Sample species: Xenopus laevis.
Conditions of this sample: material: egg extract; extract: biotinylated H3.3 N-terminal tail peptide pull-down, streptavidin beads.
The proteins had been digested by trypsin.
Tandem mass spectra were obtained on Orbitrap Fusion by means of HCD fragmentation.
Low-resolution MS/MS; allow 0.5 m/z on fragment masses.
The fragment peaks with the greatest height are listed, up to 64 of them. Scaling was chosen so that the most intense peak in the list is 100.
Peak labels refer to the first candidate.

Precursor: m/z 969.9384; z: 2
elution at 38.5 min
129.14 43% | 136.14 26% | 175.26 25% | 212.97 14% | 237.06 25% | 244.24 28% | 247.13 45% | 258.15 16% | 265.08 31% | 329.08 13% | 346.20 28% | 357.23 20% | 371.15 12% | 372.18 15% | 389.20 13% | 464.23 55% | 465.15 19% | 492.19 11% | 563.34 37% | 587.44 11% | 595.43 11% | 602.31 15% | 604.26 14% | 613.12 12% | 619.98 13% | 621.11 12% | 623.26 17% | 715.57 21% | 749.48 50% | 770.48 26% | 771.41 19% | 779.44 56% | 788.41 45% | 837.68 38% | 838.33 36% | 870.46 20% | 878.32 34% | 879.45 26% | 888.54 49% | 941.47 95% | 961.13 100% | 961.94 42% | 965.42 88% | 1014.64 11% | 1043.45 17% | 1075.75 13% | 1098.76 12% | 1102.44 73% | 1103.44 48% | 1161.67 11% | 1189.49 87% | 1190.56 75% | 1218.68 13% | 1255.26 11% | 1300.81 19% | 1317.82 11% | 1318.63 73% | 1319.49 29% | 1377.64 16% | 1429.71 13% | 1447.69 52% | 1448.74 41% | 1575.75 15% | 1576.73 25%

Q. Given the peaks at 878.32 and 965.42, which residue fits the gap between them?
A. Taking the difference yields 87.10, in agreement with serine (S), residue mass 87.03.

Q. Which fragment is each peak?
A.
mz,ion
175.26,y1
237.06,a2
247.13,b2-18
265.08,b2
346.20,b3-18
464.23,y4
465.15,y4 isotope
492.19,b4
563.34,y5
595.43,y10^2
604.26,b5-17
715.57,y12-18^2
749.48,y6
788.41,y13^2
838.33,y14^2
878.32,y7
888.54,y15^2
961.13,precursor-18^2
965.42,y8
1043.45,b9-18
1102.44,y9
1103.44,y9 isotope
1189.49,y10
1318.63,y11
1319.49,y11 isotope
1429.71,y12-18
1447.69,y12
1448.74,y12 isotope
1575.75,y13

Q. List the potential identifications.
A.
#1 YTVQEESHSEWVSCVR (99%)

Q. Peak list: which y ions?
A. y1, y4, y5, y6, y7, y8, y9, y10, y11, y12, y13, y14 and y15.